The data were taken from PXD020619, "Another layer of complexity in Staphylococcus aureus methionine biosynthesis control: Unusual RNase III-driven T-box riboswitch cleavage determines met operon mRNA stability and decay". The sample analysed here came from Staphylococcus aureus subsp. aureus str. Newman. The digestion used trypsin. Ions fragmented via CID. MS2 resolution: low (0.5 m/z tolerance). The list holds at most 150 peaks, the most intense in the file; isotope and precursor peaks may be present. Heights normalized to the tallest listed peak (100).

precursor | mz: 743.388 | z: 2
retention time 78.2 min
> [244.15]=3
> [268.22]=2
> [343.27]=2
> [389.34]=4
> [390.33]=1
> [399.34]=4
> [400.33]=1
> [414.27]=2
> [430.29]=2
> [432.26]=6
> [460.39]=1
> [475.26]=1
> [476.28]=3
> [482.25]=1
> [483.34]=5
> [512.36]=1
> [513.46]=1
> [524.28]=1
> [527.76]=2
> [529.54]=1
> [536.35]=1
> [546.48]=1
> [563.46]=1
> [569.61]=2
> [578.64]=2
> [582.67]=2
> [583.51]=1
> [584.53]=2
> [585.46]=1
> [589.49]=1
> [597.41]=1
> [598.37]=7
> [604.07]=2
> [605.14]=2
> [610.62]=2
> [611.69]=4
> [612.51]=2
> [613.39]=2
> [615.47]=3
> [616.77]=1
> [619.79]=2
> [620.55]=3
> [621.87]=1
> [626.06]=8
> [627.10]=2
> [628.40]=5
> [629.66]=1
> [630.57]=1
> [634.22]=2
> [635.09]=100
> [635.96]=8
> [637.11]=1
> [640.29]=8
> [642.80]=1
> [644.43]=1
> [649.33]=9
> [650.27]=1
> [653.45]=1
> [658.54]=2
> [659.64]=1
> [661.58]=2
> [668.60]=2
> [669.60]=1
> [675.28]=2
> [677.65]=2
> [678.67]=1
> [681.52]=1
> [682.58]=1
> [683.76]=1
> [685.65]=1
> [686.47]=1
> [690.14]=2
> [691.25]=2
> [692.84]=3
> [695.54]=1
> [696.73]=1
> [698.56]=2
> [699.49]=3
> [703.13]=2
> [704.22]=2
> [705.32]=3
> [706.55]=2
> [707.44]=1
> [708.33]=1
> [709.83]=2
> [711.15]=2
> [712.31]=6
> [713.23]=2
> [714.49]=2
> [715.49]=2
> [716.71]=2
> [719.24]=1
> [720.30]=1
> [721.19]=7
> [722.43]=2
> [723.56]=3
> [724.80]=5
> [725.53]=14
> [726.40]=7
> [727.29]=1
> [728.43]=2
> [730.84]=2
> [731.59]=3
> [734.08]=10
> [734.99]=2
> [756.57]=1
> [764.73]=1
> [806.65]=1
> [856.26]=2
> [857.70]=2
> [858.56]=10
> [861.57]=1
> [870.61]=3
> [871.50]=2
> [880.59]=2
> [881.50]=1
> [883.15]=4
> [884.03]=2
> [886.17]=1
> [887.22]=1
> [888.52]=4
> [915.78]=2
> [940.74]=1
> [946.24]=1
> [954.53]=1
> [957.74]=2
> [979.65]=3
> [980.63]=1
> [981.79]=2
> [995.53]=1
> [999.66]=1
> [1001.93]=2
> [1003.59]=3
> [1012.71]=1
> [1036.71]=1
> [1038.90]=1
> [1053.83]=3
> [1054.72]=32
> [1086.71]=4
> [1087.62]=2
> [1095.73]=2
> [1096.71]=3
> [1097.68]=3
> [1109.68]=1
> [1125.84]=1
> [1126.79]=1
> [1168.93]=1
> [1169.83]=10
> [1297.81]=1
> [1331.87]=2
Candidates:
#1 TSQDPVIFDSQIK[+8.0142] (0.99)
Modified residues: a heavy SILAC label on K13; Bond coverage: 7 of 12; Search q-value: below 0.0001; Protein's organism: Staphylococcus aureus; Measured neutral mass: 1484.761 Da; Order not shown by the fragments: T1-S2, I7-F8, S10-K13
Fragment assignments:
- b4, 432.26
- y4, 483.34
- y5, 598.37
- b6, 628.40
- y11++, 649.33
- b7-H2O, 723.56
- y6-NH3, 728.43
- parent-H2O++, 734.08
- y7, 858.56
- b8-H2O, 870.61
- b8, 888.52
- y8, 957.74
- b9, 1003.59
- y9, 1054.72
- y10, 1169.83